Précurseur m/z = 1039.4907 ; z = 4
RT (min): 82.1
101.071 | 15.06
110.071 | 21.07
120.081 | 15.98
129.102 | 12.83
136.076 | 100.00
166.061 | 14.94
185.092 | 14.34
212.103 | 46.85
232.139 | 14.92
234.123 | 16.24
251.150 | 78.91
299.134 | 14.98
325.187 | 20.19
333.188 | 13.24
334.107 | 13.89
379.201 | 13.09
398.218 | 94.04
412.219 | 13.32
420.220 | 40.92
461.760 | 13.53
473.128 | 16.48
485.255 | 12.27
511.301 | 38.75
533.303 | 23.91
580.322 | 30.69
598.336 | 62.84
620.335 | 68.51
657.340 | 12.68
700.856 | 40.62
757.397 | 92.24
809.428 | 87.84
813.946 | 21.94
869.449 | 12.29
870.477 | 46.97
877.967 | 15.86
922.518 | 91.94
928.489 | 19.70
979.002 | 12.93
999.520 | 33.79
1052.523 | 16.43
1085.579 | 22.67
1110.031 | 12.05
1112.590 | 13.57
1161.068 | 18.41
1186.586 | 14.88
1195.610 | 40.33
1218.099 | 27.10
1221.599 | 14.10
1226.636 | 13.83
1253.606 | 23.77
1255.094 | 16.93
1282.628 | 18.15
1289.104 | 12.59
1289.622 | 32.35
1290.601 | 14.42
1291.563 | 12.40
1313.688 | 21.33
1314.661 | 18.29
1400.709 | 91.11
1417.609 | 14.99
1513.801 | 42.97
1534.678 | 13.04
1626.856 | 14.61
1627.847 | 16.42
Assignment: HFISPNIYC(+57.02)C(+57.02)GAGTAADTDM(+15.99)TTQLISSNLELHSLSTGR, secure, 98%
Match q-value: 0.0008
Source protein: Proteasome subunit beta type-7 (PSMB7, Q99436)
Position in protein: 78-115
Organism: Homo sapiens
Observed mass: 4153.934 Da
Specificity: one end was not made by the enzyme
Assigned peaks: 136.076 imm. Y, 398.218 b3, 757.397 y7, 1400.709 y13, 809.428 b7, 251.150 internal LH, 620.335 y6, 870.477 y8, 212.103 internal PN, 1513.801 y14, 420.220 y4, 700.856 y13^2, 999.520 y9, 1218.099 y22^2, 533.303 y5, 1253.606 y23^2, 813.946 y15^2, 1313.688 y12, 110.071 imm. H, 325.187 internal PNI, 928.489 y17^2, 1052.523 y19^2, 1627.847 y15 M+1, 234.123 b4-H2O^2, 120.081 imm. F, 877.967 y16^2, 101.071 imm. Q, 299.134 internal SPN, 232.139 y2, 1626.856 y15, 185.092 internal SP, 1221.599 y23-CH4SO^2, 1226.636 y11, 1112.590 y10, 412.219 internal ISPN, 333.188 y3, 379.201 y7^2, 979.002 y18^2, 657.340 y12^2, 1289.104 y24^2, 869.449 y16-NH3^2, 485.255 b4, 1110.031 y20^2

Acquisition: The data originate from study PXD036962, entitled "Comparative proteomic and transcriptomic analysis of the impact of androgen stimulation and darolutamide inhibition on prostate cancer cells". The sample analysed here came from Homo sapiens. Proteins were cut into peptides with trypsin. Acquisition: HCD on Q Exactive Plus.